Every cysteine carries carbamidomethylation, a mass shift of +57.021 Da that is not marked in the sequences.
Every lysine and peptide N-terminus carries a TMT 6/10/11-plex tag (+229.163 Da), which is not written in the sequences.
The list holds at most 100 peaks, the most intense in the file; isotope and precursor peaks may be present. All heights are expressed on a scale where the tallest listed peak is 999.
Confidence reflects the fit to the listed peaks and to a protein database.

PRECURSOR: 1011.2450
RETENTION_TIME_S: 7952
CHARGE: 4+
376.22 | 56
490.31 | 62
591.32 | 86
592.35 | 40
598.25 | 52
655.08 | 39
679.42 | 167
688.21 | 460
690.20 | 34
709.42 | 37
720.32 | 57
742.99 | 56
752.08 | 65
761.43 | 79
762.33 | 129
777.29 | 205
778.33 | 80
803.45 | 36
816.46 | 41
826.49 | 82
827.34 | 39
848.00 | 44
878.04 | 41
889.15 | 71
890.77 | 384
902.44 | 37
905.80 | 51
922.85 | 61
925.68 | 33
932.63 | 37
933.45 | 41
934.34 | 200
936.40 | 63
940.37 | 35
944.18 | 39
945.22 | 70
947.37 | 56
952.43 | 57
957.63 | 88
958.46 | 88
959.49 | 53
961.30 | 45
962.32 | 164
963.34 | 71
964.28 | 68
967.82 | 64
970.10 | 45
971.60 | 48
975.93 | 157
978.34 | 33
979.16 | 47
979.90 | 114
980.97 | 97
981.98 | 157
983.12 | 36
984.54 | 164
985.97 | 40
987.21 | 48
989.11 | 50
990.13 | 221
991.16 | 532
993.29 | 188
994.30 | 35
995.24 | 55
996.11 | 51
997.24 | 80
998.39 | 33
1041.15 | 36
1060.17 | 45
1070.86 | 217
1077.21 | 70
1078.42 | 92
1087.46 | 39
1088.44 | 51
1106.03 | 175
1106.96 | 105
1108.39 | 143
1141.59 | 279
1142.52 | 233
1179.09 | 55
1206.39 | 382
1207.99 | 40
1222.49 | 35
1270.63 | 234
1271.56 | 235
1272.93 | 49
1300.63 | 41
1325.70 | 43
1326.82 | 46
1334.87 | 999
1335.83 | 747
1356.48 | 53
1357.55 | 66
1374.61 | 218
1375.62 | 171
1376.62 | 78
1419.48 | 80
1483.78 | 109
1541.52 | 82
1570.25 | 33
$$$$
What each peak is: 1334.87 [b19++]; 688.21 [y11++]; 890.77 [b11++]; 1206.39 [y9+]; 1141.59 [b16++]; 1270.63 [b18++]; 1374.61 [y11+]; 1070.86 [b14++]; 777.29 [y5+]; 934.34 [b12++]; 1106.03 [b15++]; 1375.62 [y11+ 13C]; 962.32 [y7+]; 762.33 [a5+ or b9++]; 591.32 [y3+]; 826.49 [b10++]; 778.33 [y5+ 13C]; 963.34 [y7+ 13C]; 1357.55 [y11-NH3+]; 490.31 [y2+]; 720.32 [y4+]; 376.22 [y1+]; 1356.48 [y11-H2O+]; 1088.44 [y18++]; 592.35 [y3+ 13C]
Top hit: QTMAEVFEKEQSICAAEEQPAEDGQGETNK
Estimated confidence: 99%
Mods: only the fixed ones | Elemental formula: C161[13C]12H276N41[15N]3O62S2 | Calculated monoisotopic mass: 4040.9552 Da | Bond coverage: 15 of 29 | From protein: Translocation protein SEC63 homolog (SEC63, Q9UGP8) | Protein positions: 477-506 | Protein's organism: Homo sapiens | Neutral mass: 4040.951 Da | Order taken from the database: Q1-E10, I13-C14, P20-A21, E22-D23, G24-Q25

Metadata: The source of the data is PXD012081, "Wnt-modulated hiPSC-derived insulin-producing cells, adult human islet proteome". Organism: Homo sapiens. Cells and islets lysed, FASP digestion, TMT 11-plex labelling, offline basic pH reversed-phase fractionation into 12 fractions; nanoLC (Accucore C18, 2.5 h gradient) on Orbitrap Fusion with multi-notch SPS-MS3 quantification. The digestion used trypsin. Which instrument and fragmentation? Orbitrap Fusion and CID. Fragment tolerance: 0.5 m/z.